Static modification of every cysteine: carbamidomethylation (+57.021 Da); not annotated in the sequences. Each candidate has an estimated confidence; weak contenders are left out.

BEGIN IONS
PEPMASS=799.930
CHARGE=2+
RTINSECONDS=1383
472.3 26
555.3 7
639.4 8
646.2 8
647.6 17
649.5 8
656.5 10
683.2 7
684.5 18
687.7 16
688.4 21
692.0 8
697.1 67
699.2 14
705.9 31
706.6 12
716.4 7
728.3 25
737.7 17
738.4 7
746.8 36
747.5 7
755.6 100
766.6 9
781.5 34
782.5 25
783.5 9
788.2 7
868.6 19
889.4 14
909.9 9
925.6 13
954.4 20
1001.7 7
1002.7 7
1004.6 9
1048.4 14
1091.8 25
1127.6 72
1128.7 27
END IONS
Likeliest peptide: VIANAEGNRTTPSVVA - 60%; else something else - 40%
Neutral mass: 1597.845 Da
Peaks accounted for:
- y(5), 472.3
- y(6)-H2O, 555.3
- y(7)-H2O or b(13)^2, 656.5
- b(14)^2, 705.9
- b(15)^2, 755.6
- b(9), 925.6
- y(10), 1001.7
- b(11), 1127.6
- b(11)+i, 1128.7

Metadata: Sample origin: Bacillus subtilis subsp. subtilis str. 168. Digestion enzyme: trypsin. The technique used to fragment the peptides was CID. Fragments were measured at unit resolution, so match them within 0.5 m/z.